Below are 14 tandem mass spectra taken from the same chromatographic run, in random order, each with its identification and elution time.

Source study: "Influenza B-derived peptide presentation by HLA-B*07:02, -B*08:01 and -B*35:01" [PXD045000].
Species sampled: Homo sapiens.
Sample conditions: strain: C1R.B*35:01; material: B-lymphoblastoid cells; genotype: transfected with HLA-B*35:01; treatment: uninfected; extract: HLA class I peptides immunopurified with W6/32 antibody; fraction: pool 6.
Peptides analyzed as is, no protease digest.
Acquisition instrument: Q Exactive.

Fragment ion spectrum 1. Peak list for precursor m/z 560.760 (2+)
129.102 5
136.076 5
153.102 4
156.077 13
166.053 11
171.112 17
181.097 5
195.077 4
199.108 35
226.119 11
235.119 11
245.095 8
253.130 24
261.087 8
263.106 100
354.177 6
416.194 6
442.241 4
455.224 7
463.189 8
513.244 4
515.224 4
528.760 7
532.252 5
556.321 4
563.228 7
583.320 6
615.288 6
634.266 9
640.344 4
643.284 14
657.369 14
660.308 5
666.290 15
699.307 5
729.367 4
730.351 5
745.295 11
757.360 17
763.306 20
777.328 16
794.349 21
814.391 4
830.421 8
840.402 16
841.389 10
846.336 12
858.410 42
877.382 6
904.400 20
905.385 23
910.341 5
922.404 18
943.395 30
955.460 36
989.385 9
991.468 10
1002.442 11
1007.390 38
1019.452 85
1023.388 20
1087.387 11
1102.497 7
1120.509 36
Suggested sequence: TPQFWPTPM[Oxidation]
Posterior probability: 0.90
Labelled peaks:
129.102 5 unknown
136.076 5 unknown
153.102 4 unknown
156.077 13 unknown
166.053 11 y1
171.112 17 a2
181.097 5 b2-H2O
195.077 4 unknown
199.108 35 b2
226.119 11 PQ internal
235.119 11 unknown
245.095 8 y2-H2O
253.130 24 unknown
261.087 8 unknown
263.106 100 y2
354.177 6 unknown
416.194 6 unknown
442.241 4 unknown
455.224 7 unknown
463.189 8 unknown
513.244 4 unknown
515.224 4 unknown
528.760 7 prec-CH4SO++
532.252 5 FWPT internal
556.321 4 unknown
563.228 7 unknown
583.320 6 unknown
615.288 6 unknown
634.266 9 unknown
640.344 4 unknown
643.284 14 b5-NH3
657.369 14 unknown
660.308 5 b5
666.290 15 unknown
699.307 5 unknown
729.367 4 a6
730.351 5 y6-CH4SO
745.295 11 unknown
757.360 17 b6
763.306 20 unknown
777.328 16 unknown
794.349 21 y6
814.391 4 unknown
830.421 8 unknown
840.402 16 b7-H2O
841.389 10 b7-NH3
846.336 12 unknown
858.410 42 b7
877.382 6 unknown
904.400 20 y7-H2O
905.385 23 y7-NH3
910.341 5 unknown
922.404 18 y7
943.395 30 unknown
955.460 36 b8
989.385 9 unknown
991.468 10 unknown
1002.442 11 y8-NH3
1007.390 38 unknown
1019.452 85 y8
1023.388 20 unknown
1087.387 11 unknown
1102.497 7 unknown
1120.509 36 prec
Recorded at 24.2 min

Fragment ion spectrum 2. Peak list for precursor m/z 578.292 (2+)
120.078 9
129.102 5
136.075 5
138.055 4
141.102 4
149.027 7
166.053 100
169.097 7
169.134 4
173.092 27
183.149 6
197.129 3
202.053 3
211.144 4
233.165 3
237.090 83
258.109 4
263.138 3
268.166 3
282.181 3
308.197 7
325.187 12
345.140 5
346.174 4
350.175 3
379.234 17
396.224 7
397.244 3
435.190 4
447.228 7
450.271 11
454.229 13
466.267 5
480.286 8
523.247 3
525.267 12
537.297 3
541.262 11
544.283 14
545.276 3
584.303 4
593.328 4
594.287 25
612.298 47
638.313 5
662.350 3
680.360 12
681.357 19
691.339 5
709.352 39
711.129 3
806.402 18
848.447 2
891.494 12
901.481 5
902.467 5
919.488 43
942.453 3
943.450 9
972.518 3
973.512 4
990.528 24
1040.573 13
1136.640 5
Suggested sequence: APVQESPPLAM[Oxidation]
Posterior probability: 0.95
Labelled peaks:
120.078 9 unknown
129.102 5 unknown
136.075 5 unknown
138.055 4 unknown
141.102 4 a2
149.027 7 unknown
166.053 100 y1
169.097 7 b2
169.134 4 PV-CO internal
173.092 27 y2-CH4SO
183.149 6 PL-CO internal
197.129 3 PV internal
202.053 3 unknown
211.144 4 PL internal
233.165 3 unknown
237.090 83 y2
258.109 4 QE internal
263.138 3 unknown
268.166 3 b3
282.181 3 PLA internal
308.197 7 PPL internal
325.187 12 PVQ internal
345.140 5 QES internal
346.174 4 unknown
350.175 3 y3
379.234 17 PPLA internal
396.224 7 b4
397.244 3 unknown
435.190 4 unknown
447.228 7 y4
450.271 11 unknown
454.229 13 PVQE internal
466.267 5 unknown
480.286 8 y5-CH4SO
523.247 3 unknown
525.267 12 b5
537.297 3 unknown
541.262 11 PVQES internal
544.283 14 y5
545.276 3 unknown
584.303 4 a6
593.328 4 unknown
594.287 25 b6-H2O
612.298 47 b6
638.313 5 PVQESP internal
662.350 3 unknown
680.360 12 unknown
681.357 19 a7
691.339 5 b7-H2O
709.352 39 b7
711.129 3 unknown
806.402 18 b8
848.447 2 unknown
891.494 12 a9
901.481 5 b9-H2O
902.467 5 b9-NH3
919.488 43 b9
942.453 3 unknown
943.450 9 unknown
972.518 3 b10-H2O
973.512 4 unknown
990.528 24 b10
1040.573 13 unknown
1136.640 5 unknown
Recorded at 40.3 min

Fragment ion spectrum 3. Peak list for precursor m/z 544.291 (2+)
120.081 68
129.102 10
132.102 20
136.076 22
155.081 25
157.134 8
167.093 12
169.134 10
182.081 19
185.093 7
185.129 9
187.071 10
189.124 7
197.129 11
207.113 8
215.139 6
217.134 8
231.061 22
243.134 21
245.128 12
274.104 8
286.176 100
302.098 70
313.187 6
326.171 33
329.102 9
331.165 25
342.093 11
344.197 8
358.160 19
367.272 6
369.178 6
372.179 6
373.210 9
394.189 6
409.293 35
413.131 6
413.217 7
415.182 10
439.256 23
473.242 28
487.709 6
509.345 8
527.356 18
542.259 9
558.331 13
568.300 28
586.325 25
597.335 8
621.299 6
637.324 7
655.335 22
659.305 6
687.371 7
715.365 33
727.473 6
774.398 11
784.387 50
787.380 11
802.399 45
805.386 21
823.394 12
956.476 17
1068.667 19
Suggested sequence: FPVELESPGL
Posterior probability: 0.99
Labelled peaks:
120.081 68 Imm-F
129.102 10 unknown
132.102 20 y1
136.076 22 unknown
155.081 25 unknown
157.134 8 unknown
167.093 12 unknown
169.134 10 unknown
182.081 19 unknown
185.093 7 unknown
185.129 9 unknown
187.071 10 unknown
189.124 7 y2
197.129 11 unknown
207.113 8 unknown
215.139 6 unknown
217.134 8 a2
231.061 22 unknown
243.134 21 unknown
245.128 12 b2
274.104 8 unknown
286.176 100 y3
302.098 70 unknown
313.187 6 unknown
326.171 33 PVE internal
329.102 9 unknown
331.165 25 unknown
342.093 11 unknown
344.197 8 b3
358.160 19 unknown
367.272 6 unknown
369.178 6 unknown
372.179 6 ELE internal
373.210 9 y4
394.189 6 unknown
409.293 35 unknown
413.131 6 unknown
413.217 7 unknown
415.182 10 unknown
439.256 23 PVEL internal
473.242 28 b4
487.709 6 unknown
509.345 8 unknown
527.356 18 unknown
542.259 9 unknown
558.331 13 a5
568.300 28 PVELE internal
586.325 25 b5
597.335 8 unknown
621.299 6 unknown
637.324 7 unknown
655.335 22 PVELES internal
659.305 6 unknown
687.371 7 a6
715.365 33 b6
727.473 6 unknown
774.398 11 unknown
784.387 50 b7-H2O
787.380 11 unknown
802.399 45 b7
805.386 21 unknown
823.394 12 unknown
956.476 17 b9
1068.667 19 unknown
Recorded at 69.7 min

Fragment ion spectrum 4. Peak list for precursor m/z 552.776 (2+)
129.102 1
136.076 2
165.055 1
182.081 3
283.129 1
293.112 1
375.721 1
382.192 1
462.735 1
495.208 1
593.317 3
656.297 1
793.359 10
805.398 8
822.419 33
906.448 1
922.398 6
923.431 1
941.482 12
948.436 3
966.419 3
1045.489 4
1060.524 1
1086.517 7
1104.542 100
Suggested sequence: RPREAPDTY
Posterior probability: 0.99
Labelled peaks:
129.102 1 unknown
136.076 2 Imm-Y
165.055 1 unknown
182.081 3 y1
283.129 1 y2
293.112 1 unknown
375.721 1 unknown
382.192 1 unknown
462.735 1 unknown
495.208 1 y4
593.317 3 b5-NH3
656.297 1 unknown
793.359 10 unknown
805.398 8 b7-NH3
822.419 33 b7
906.448 1 b8-NH3
922.398 6 unknown
923.431 1 unknown
941.482 12 unknown
948.436 3 y8
966.419 3 unknown
1045.489 4 unknown
1060.524 1 unknown
1086.517 7 unknown
1104.542 100 prec
Recorded at 20.5 min

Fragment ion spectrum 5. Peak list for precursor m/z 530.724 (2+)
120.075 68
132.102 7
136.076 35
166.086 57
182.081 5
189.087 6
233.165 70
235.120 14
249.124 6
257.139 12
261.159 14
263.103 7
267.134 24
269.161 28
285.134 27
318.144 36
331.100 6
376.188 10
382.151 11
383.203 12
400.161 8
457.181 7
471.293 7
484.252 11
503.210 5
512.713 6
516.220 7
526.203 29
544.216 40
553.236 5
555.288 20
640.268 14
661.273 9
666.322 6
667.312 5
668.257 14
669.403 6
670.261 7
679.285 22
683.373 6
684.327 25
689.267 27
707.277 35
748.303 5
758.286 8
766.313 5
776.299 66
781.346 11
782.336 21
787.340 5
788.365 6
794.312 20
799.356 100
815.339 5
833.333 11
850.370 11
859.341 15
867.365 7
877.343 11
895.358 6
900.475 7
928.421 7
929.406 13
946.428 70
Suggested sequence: HFDGSYSTF
Posterior probability: 0.99
Labelled peaks:
120.075 68 unknown
132.102 7 unknown
136.076 35 Imm-Y
166.086 57 y1
182.081 5 unknown
189.087 6 unknown
233.165 70 unknown
235.120 14 unknown
249.124 6 y2-H2O
257.139 12 a2
261.159 14 unknown
263.103 7 unknown
267.134 24 y2
269.161 28 unknown
285.134 27 b2
318.144 36 unknown
331.100 6 unknown
376.188 10 unknown
382.151 11 b3-H2O
383.203 12 unknown
400.161 8 b3
457.181 7 b4
471.293 7 unknown
484.252 11 unknown
503.210 5 unknown
512.713 6 unknown
516.220 7 a5
526.203 29 b5-H2O
544.216 40 b5
553.236 5 unknown
555.288 20 unknown
640.268 14 unknown
661.273 9 unknown
666.322 6 unknown
667.312 5 unknown
668.257 14 unknown
669.403 6 unknown
670.261 7 unknown
679.285 22 a6
683.373 6 unknown
684.327 25 unknown
689.267 27 b6-H2O
707.277 35 b6
748.303 5 unknown
758.286 8 unknown
766.313 5 a7
776.299 66 unknown
781.346 11 unknown
782.336 21 unknown
787.340 5 unknown
788.365 6 unknown
794.312 20 b7
799.356 100 unknown
815.339 5 unknown
833.333 11 unknown
850.370 11 unknown
859.341 15 unknown
867.365 7 a8
877.343 11 b8-H2O
895.358 6 b8
900.475 7 unknown
928.421 7 unknown
929.406 13 unknown
946.428 70 unknown
Recorded at 41.6 min

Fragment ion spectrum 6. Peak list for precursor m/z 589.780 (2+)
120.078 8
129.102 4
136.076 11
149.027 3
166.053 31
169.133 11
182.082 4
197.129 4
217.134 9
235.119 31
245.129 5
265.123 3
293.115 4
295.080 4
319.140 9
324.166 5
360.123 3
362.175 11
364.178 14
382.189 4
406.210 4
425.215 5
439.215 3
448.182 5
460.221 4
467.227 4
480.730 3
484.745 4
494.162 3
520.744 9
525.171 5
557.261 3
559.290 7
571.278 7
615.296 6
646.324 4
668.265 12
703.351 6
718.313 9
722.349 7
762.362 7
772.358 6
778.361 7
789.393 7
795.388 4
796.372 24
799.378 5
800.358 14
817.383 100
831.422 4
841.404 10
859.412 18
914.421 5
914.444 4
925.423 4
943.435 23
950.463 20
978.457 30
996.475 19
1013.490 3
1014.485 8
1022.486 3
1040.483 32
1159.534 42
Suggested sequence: VPFSQSGNPVM[Oxidation]
Posterior probability: 0.99
Labelled peaks:
120.078 8 Imm-F
129.102 4 unknown
136.076 11 unknown
149.027 3 unknown
166.053 31 y1
169.133 11 a2
182.082 4 unknown
197.129 4 b2
217.134 9 unknown
235.119 31 unknown
245.129 5 unknown
265.123 3 y2
293.115 4 unknown
295.080 4 unknown
319.140 9 unknown
324.166 5 unknown
360.123 3 unknown
362.175 11 y3
364.178 14 unknown
382.189 4 unknown
406.210 4 unknown
425.215 5 unknown
439.215 3 unknown
448.182 5 unknown
460.221 4 PFSQ internal
467.227 4 unknown
480.730 3 unknown
484.745 4 unknown
494.162 3 unknown
520.744 9 unknown
525.171 5 unknown
557.261 3 unknown
559.290 7 b5
571.278 7 unknown
615.296 6 unknown
646.324 4 b6
668.265 12 unknown
703.351 6 b7
718.313 9 unknown
722.349 7 unknown
762.362 7 unknown
772.358 6 unknown
778.361 7 unknown
789.393 7 a8
795.388 4 unknown
796.372 24 unknown
799.378 5 b8-H2O
800.358 14 b8-NH3
817.383 100 b8
831.422 4 unknown
841.404 10 unknown
859.412 18 unknown
914.421 5 unknown
914.444 4 b9
925.423 4 unknown
943.435 23 unknown
950.463 20 unknown
978.457 30 unknown
996.475 19 b10-NH3
1013.490 3 unknown
1014.485 8 unknown
1022.486 3 unknown
1040.483 32 unknown
1159.534 42 unknown
Probably co-isolated: HPFKFSDHY (2+, m/z 589.28): 182.082 [y1] | 235.119 [b2] | 319.140 [y2] | 382.189 [b3] | 859.412 [b7] | 943.435 [y7] | 1040.483 [y8]
Recorded at 43.1 min

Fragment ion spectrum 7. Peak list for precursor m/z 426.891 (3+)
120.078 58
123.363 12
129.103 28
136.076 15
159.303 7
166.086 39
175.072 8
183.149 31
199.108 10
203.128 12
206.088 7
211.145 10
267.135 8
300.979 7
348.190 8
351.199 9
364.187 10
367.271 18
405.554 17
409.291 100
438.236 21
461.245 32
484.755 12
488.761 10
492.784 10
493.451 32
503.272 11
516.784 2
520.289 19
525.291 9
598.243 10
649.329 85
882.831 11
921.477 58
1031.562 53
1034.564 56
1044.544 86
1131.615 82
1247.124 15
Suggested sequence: M[Oxidation]PIGSKERPTF
Posterior probability: 0.99
Labelled peaks:
120.078 58 Imm-F
123.363 12 unknown
129.103 28 unknown
136.076 15 unknown
159.303 7 unknown
166.086 39 y1
175.072 8 unknown
183.149 31 PI-CO internal
199.108 10 PT internal
203.128 12 unknown
206.088 7 unknown
211.145 10 PI internal
267.135 8 y2
300.979 7 unknown
348.190 8 unknown
351.199 9 unknown
364.187 10 y3
367.271 18 unknown
405.554 17 prec-CH4SO+++
409.291 100 unknown
438.236 21 b5-CH4SO
461.245 32 y8++
484.755 12 unknown
488.761 10 unknown
492.784 10 unknown
493.451 32 unknown
503.272 11 unknown
516.784 2 unknown
520.289 19 y4
525.291 9 unknown
598.243 10 unknown
649.329 85 y5
882.831 11 unknown
921.477 58 y8
1031.562 53 unknown
1034.564 56 y9
1044.544 86 unknown
1131.615 82 y10
1247.124 15 unknown
Recorded at 27.7 min

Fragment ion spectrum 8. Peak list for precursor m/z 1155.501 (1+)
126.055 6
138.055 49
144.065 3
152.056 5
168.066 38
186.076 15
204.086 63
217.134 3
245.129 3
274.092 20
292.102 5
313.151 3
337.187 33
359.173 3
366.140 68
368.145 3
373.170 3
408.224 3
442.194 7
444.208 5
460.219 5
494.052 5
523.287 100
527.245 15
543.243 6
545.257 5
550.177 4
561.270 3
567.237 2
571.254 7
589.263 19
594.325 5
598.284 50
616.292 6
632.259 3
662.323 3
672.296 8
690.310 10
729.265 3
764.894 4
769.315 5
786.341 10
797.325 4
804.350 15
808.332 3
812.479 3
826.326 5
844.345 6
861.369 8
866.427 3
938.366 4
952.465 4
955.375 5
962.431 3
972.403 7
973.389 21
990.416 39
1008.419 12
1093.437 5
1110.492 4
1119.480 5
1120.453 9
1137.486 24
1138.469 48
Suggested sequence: FPNTETNGEF
Posterior probability: 0.99
Labelled peaks:
126.055 6 unknown
138.055 49 unknown
144.065 3 unknown
152.056 5 unknown
168.066 38 unknown
186.076 15 unknown
204.086 63 unknown
217.134 3 a2
245.129 3 b2
274.092 20 unknown
292.102 5 unknown
313.151 3 PNT internal
337.187 33 unknown
359.173 3 b3
366.140 68 unknown
368.145 3 unknown
373.170 3 unknown
408.224 3 unknown
442.194 7 PNTE internal
444.208 5 unknown
460.219 5 b4
494.052 5 unknown
523.287 100 unknown
527.245 15 unknown
543.243 6 PNTET internal
545.257 5 unknown
550.177 4 unknown
561.270 3 a5
567.237 2 y5
571.254 7 b5-H2O
589.263 19 b5
594.325 5 unknown
598.284 50 unknown
616.292 6 unknown
632.259 3 unknown
662.323 3 unknown
672.296 8 b6-H2O
690.310 10 b6
729.265 3 unknown
764.894 4 unknown
769.315 5 unknown
786.341 10 b7-H2O
797.325 4 y7
804.350 15 b7
808.332 3 unknown
812.479 3 unknown
826.326 5 unknown
844.345 6 b8-NH3
861.369 8 b8
866.427 3 unknown
938.366 4 unknown
952.465 4 unknown
955.375 5 unknown
962.431 3 unknown
972.403 7 b9-H2O
973.389 21 b9-NH3
990.416 39 b9
1008.419 12 y9
1093.437 5 unknown
1110.492 4 unknown
1119.480 5 unknown
1120.453 9 unknown
1137.486 24 prec-H2O
1138.469 48 prec-NH3
Recorded at 49.3 min

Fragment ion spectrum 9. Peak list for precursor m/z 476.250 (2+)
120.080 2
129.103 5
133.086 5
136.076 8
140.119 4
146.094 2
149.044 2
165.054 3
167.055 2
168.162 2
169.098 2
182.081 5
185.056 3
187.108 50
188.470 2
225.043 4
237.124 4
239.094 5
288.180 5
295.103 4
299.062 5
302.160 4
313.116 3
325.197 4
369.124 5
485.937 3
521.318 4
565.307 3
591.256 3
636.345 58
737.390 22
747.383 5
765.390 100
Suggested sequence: APRPVDEPA
Posterior probability: 0.99
Labelled peaks:
120.080 2 unknown
129.103 5 unknown
133.086 5 unknown
136.076 8 unknown
140.119 4 unknown
146.094 2 unknown
149.044 2 unknown
165.054 3 unknown
167.055 2 unknown
168.162 2 unknown
169.098 2 b2
182.081 5 unknown
185.056 3 unknown
187.108 50 y2
188.470 2 unknown
225.043 4 unknown
237.124 4 unknown
239.094 5 unknown
288.180 5 unknown
295.103 4 unknown
299.062 5 unknown
302.160 4 unknown
313.116 3 unknown
325.197 4 b3
369.124 5 unknown
485.937 3 unknown
521.318 4 b5
565.307 3 PRPVD internal
591.256 3 unknown
636.345 58 b6
737.390 22 a7
747.383 5 b7-H2O
765.390 100 b7
Recorded at 22.8 min

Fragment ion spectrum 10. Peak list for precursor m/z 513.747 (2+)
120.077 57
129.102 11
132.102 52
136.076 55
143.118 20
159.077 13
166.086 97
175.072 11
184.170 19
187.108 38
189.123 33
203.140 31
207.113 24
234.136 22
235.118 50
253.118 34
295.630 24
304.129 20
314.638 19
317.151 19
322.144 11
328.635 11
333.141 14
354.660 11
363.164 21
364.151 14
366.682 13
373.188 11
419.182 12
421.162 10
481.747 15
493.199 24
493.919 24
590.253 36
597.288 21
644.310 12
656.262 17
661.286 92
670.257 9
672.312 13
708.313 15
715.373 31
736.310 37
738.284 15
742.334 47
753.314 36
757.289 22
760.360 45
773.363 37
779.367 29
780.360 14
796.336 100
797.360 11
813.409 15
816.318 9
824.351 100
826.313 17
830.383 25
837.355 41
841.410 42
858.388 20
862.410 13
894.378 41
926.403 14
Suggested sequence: APHM[Oxidation]HAYAL
Posterior probability: 0.99
Labelled peaks:
120.077 57 unknown
129.102 11 unknown
132.102 52 y1
136.076 55 Imm-Y
143.118 20 unknown
159.077 13 unknown
166.086 97 unknown
175.072 11 unknown
184.170 19 unknown
187.108 38 unknown
189.123 33 unknown
203.140 31 y2
207.113 24 unknown
234.136 22 unknown
235.118 50 unknown
253.118 34 unknown
295.630 24 b5++
304.129 20 unknown
314.638 19 unknown
317.151 19 unknown
322.144 11 b6-H2O++
328.635 11 unknown
333.141 14 unknown
354.660 11 unknown
363.164 21 unknown
364.151 14 unknown
366.682 13 unknown
373.188 11 unknown
419.182 12 unknown
421.162 10 unknown
481.747 15 prec-CH4SO++
493.199 24 HM[Oxidation]HA internal
493.919 24 unknown
590.253 36 b5
597.288 21 b6-CH4SO
644.310 12 unknown
656.262 17 unknown
661.286 92 b6
670.257 9 unknown
672.312 13 unknown
708.313 15 unknown
715.373 31 unknown
736.310 37 unknown
738.284 15 unknown
742.334 47 unknown
753.314 36 PHM[Oxidation]HAY internal
757.289 22 unknown
760.360 45 unknown
773.363 37 unknown
779.367 29 unknown
780.360 14 unknown
796.336 100 unknown
797.360 11 unknown
813.409 15 unknown
816.318 9 unknown
824.351 100 b7
826.313 17 unknown
830.383 25 unknown
837.355 41 unknown
841.410 42 unknown
858.388 20 y7
862.410 13 unknown
894.378 41 unknown
926.403 14 unknown
Recorded at 24.8 min

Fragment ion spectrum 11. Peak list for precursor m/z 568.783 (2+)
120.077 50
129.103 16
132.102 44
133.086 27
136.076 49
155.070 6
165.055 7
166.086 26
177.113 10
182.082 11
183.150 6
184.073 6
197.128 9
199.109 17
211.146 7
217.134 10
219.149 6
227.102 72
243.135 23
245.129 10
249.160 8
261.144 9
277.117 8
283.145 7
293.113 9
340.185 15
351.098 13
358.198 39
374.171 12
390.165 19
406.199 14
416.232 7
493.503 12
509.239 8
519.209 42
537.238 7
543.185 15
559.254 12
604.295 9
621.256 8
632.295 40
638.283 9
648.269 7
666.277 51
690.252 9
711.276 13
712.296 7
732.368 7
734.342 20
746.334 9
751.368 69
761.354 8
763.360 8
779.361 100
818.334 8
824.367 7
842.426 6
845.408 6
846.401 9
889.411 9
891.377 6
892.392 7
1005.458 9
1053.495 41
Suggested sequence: FPEYELPEL
Posterior probability: 0.99
Labelled peaks:
120.077 50 unknown
129.103 16 unknown
132.102 44 y1
133.086 27 unknown
136.076 49 Imm-Y
155.070 6 unknown
165.055 7 unknown
166.086 26 unknown
177.113 10 unknown
182.082 11 unknown
183.150 6 unknown
184.073 6 unknown
197.128 9 unknown
199.109 17 unknown
211.146 7 unknown
217.134 10 a2
219.149 6 unknown
227.102 72 unknown
243.135 23 y2-H2O
245.129 10 b2
249.160 8 unknown
261.144 9 y2
277.117 8 unknown
283.145 7 unknown
293.113 9 unknown
340.185 15 y3-H2O
351.098 13 unknown
358.198 39 y3
374.171 12 b3
390.165 19 PEY internal
406.199 14 YEL internal
416.232 7 unknown
493.503 12 unknown
509.239 8 a4
519.209 42 PEYE internal
537.238 7 b4
543.185 15 unknown
559.254 12 unknown
604.295 9 unknown
621.256 8 unknown
632.295 40 PEYEL internal
638.283 9 a5
648.269 7 b5-H2O
666.277 51 b5
690.252 9 unknown
711.276 13 unknown
712.296 7 unknown
732.368 7 unknown
734.342 20 unknown
746.334 9 unknown
751.368 69 a6
761.354 8 b6-H2O
763.360 8 unknown
779.361 100 b6
818.334 8 unknown
824.367 7 unknown
842.426 6 unknown
845.408 6 unknown
846.401 9 unknown
889.411 9 unknown
891.377 6 unknown
892.392 7 unknown
1005.458 9 b8
1053.495 41 unknown
Recorded at 74.6 min

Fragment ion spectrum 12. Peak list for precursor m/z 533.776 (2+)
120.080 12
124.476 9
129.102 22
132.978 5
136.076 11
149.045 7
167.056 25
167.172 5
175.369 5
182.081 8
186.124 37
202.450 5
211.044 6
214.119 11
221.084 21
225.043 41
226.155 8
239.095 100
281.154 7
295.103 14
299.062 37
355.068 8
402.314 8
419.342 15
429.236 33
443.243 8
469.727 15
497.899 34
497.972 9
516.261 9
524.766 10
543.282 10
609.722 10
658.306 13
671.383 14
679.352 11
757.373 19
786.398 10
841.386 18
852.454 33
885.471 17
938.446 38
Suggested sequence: KPTEKSDVY
Posterior probability: 0.99
Labelled peaks:
120.080 12 unknown
124.476 9 unknown
129.102 22 unknown
132.978 5 unknown
136.076 11 Imm-Y
149.045 7 unknown
167.056 25 unknown
167.172 5 unknown
175.369 5 unknown
182.081 8 y1
186.124 37 unknown
202.450 5 unknown
211.044 6 unknown
214.119 11 unknown
221.084 21 unknown
225.043 41 unknown
226.155 8 b2
239.095 100 unknown
281.154 7 y2
295.103 14 unknown
299.062 37 unknown
355.068 8 unknown
402.314 8 unknown
419.342 15 unknown
429.236 33 unknown
443.243 8 b8++
469.727 15 y8++
497.899 34 unknown
497.972 9 unknown
516.261 9 unknown
524.766 10 prec-H2O++
543.282 10 unknown
609.722 10 unknown
658.306 13 PTEKSD internal
671.383 14 b6
679.352 11 unknown
757.373 19 unknown
786.398 10 b7
841.386 18 y7
852.454 33 unknown
885.471 17 b8
938.446 38 y8
Recorded at 19.0 min

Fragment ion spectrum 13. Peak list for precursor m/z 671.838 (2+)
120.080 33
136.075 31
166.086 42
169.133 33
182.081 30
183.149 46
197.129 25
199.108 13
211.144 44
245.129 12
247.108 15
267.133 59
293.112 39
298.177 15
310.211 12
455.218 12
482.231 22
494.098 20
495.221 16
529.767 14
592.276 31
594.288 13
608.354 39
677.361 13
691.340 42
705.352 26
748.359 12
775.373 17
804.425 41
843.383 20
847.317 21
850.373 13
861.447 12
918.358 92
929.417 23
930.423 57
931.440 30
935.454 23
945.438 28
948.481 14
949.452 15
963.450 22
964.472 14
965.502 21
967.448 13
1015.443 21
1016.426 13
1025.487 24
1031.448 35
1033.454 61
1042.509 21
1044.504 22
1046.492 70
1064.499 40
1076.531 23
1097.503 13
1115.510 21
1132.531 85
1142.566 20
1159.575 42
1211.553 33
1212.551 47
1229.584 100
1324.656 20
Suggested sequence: LPVEEHVGSQTF
Posterior probability: 0.99
Labelled peaks:
120.080 33 Imm-F
136.075 31 unknown
166.086 42 y1
169.133 33 PV-CO internal
182.081 30 unknown
183.149 46 a2
197.129 25 PV internal
199.108 13 unknown
211.144 44 b2
245.129 12 unknown
247.108 15 unknown
267.133 59 y2
293.112 39 unknown
298.177 15 unknown
310.211 12 b3
455.218 12 unknown
482.231 22 y4
494.098 20 unknown
495.221 16 VEEH internal
529.767 14 b10-H2O++
592.276 31 PVEEH internal
594.288 13 unknown
608.354 39 unknown
677.361 13 a6
691.340 42 PVEEHV internal
705.352 26 b6
748.359 12 unknown
775.373 17 y7
804.425 41 b7
843.383 20 unknown
847.317 21 unknown
850.373 13 unknown
861.447 12 b8
918.358 92 unknown
929.417 23 unknown
930.423 57 unknown
931.440 30 unknown
935.454 23 unknown
945.438 28 unknown
948.481 14 b9
949.452 15 unknown
963.450 22 unknown
964.472 14 unknown
965.502 21 unknown
967.448 13 unknown
1015.443 21 y9-H2O
1016.426 13 y9-NH3
1025.487 24 unknown
1031.448 35 unknown
1033.454 61 y9
1042.509 21 unknown
1044.504 22 unknown
1046.492 70 unknown
1064.499 40 unknown
1076.531 23 b10
1097.503 13 unknown
1115.510 21 y10-NH3
1132.531 85 y10
1142.566 20 unknown
1159.575 42 b11-H2O
1211.553 33 y11-H2O
1212.551 47 y11-NH3
1229.584 100 y11
1324.656 20 unknown
Recorded at 42.6 min

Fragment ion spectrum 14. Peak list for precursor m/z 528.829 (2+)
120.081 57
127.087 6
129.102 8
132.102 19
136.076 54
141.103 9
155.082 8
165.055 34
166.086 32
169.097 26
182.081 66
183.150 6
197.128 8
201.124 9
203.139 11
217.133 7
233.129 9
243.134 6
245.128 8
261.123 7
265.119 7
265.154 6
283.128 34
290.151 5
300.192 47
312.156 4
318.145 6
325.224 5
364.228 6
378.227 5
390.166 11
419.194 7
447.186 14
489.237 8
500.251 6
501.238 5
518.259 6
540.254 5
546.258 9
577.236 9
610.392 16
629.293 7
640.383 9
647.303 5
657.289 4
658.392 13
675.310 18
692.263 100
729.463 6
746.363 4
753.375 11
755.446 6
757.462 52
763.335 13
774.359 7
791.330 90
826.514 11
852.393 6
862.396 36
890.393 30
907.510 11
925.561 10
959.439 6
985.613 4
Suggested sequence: FPVKSVVPAL
Posterior probability: 0.99
Labelled peaks:
120.081 57 Imm-F
127.087 6 unknown
129.102 8 unknown
132.102 19 y1
136.076 54 unknown
141.103 9 unknown
155.082 8 unknown
165.055 34 unknown
166.086 32 unknown
169.097 26 unknown
182.081 66 unknown
183.150 6 unknown
197.128 8 unknown
201.124 9 unknown
203.139 11 y2
217.133 7 a2
233.129 9 unknown
243.134 6 unknown
245.128 8 b2
261.123 7 unknown
265.119 7 unknown
265.154 6 unknown
283.128 34 unknown
290.151 5 unknown
300.192 47 y3
312.156 4 unknown
318.145 6 unknown
325.224 5 PVK internal
364.228 6 unknown
378.227 5 unknown
390.166 11 unknown
419.194 7 unknown
447.186 14 unknown
489.237 8 unknown
500.251 6 unknown
501.238 5 unknown
518.259 6 unknown
540.254 5 unknown
546.258 9 unknown
577.236 9 unknown
610.392 16 PVKSVV internal
629.293 7 unknown
640.383 9 b6-H2O
647.303 5 unknown
657.289 4 unknown
658.392 13 b6
675.310 18 unknown
692.263 100 unknown
729.463 6 a7
746.363 4 unknown
753.375 11 unknown
755.446 6 unknown
757.462 52 b7
763.335 13 unknown
774.359 7 unknown
791.330 90 unknown
826.514 11 unknown
852.393 6 unknown
862.396 36 unknown
890.393 30 unknown
907.510 11 unknown
925.561 10 unknown
959.439 6 unknown
985.613 4 unknown
Recorded at 54.8 min